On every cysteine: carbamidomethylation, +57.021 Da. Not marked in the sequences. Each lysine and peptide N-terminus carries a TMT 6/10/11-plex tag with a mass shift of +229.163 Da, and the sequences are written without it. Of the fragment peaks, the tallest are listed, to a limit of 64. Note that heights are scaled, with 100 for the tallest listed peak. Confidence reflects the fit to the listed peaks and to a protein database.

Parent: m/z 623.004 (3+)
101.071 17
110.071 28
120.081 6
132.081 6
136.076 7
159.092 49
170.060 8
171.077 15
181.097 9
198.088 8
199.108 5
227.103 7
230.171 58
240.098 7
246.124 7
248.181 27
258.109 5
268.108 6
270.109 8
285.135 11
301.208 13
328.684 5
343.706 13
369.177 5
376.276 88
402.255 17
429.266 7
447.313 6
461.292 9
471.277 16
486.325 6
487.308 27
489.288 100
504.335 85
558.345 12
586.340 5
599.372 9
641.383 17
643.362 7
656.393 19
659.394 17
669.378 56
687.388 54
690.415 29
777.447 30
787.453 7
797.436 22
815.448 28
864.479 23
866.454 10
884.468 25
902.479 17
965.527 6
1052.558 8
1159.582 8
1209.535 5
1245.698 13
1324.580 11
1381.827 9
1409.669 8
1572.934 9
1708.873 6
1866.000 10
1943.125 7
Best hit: ATSPTQSTSSWQK - 99%
Mods: only the fixed ones
Chemical formula: C75[13C]8H133N19[15N]2O27
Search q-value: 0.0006
Organism: Homo sapiens
Measured neutral mass: 1865.990 Da
Stretches of unproven order: none
Fragment assignments:
101.071: Imm-Q
159.092: Imm-W
181.097: int PT-H2O
199.108: int PT
230.171: cleaved tag
301.208: b1
376.276: y1
402.255: b2
461.292: a3
471.277: b3-H2O
486.325: y2-H2O
487.308: y2-NH3
489.288: b3
504.335: y2
558.345: a4
586.340: b4
659.394: a5
669.378: b5-H2O
687.388: b5
690.415: y3
777.447: y4
787.453: a6
797.436: b6-H2O
815.448: b6
864.479: y5
884.468: b7-H2O
902.479: b7
965.527: y6
1052.558: y7
1159.582: b10-H2O

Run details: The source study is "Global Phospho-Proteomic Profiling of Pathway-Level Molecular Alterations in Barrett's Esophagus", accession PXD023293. The sample is from Homo sapiens. Conditions of this sample: material: esophageal biopsy; multiplexed: Barrett's esophagus, paired adjacent normal and non-Barrett's control biopsies. The proteins underwent trypsin digestion. Spectra from Q Exactive HF-X. Where isotope peaks gave a fragment's charge, it was converted to its singly charged m/z.